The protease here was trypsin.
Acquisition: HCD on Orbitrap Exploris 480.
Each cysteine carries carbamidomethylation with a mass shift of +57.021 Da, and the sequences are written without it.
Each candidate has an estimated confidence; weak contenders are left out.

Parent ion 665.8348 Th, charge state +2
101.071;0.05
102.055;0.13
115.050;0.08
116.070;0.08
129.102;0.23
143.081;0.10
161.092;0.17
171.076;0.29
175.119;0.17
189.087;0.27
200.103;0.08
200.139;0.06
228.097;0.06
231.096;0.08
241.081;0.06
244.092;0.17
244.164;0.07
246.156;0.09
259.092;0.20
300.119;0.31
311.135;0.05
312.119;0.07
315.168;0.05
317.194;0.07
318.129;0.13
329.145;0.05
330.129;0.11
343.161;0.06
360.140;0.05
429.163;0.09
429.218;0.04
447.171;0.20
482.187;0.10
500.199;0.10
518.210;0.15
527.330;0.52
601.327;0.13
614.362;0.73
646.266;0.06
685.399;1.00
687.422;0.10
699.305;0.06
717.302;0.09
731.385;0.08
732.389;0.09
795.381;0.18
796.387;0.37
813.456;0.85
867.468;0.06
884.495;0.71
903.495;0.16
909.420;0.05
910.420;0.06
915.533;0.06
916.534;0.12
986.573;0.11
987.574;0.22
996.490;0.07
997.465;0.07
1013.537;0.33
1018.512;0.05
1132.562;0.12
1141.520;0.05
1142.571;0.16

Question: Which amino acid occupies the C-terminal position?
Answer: R, that is, arginine.

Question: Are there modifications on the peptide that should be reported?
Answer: None.

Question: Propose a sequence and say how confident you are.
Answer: STEEAQASPLAAR
Certainty: 0.99

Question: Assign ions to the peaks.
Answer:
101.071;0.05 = Q immonium
102.055;0.13 = E immonium
115.050;0.08 = ?
116.070;0.08 = ?
129.102;0.23 = ?
143.081;0.10 = internal AA
161.092;0.17 = a2
171.076;0.29 = b2-H2O
175.119;0.17 = y1
189.087;0.27 = b2
200.103;0.08 = internal AQ
200.139;0.06 = ?
228.097;0.06 = ?
231.096;0.08 = internal TE
241.081;0.06 = internal EE-H2O
244.092;0.17 = ?
244.164;0.07 = ?
246.156;0.09 = y2
259.092;0.20 = internal EE
300.119;0.31 = b3-H2O
311.135;0.05 = internal EAQ-H2O
312.119;0.07 = internal EEA-H2O
315.168;0.05 = ?
317.194;0.07 = y3
318.129;0.13 = b3
329.145;0.05 = internal EAQ
330.129;0.11 = internal EEA
343.161;0.06 = ?
360.140;0.05 = internal TEE
429.163;0.09 = b4-H2O
429.218;0.04 = ?
447.171;0.20 = b4
482.187;0.10 = ?
500.199;0.10 = b5-H2O
518.210;0.15 = b5
527.330;0.52 = y5
601.327;0.13 = ?
614.362;0.73 = y6
646.266;0.06 = b6
685.399;1.00 = y7
687.422;0.10 = ?
699.305;0.06 = ?
717.302;0.09 = b7
731.385;0.08 = ?
732.389;0.09 = ?
795.381;0.18 = ?
796.387;0.37 = ?
813.456;0.85 = y8
867.468;0.06 = y9-NH3
884.495;0.71 = y9
903.495;0.16 = ?
909.420;0.05 = ?
910.420;0.06 = ?
915.533;0.06 = ?
916.534;0.12 = ?
986.573;0.11 = ?
987.574;0.22 = ?
996.490;0.07 = ?
997.465;0.07 = ?
1013.537;0.33 = y10
1018.512;0.05 = ?
1132.562;0.12 = ?
1141.520;0.05 = ?
1142.571;0.16 = y11

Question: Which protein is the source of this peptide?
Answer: NifU iron-sulphur cluster scaffold protein (fssA, Q1MMB1, Rhizobium johnstonii), residues 32 to 44; number of other genes with the same peptide: 2.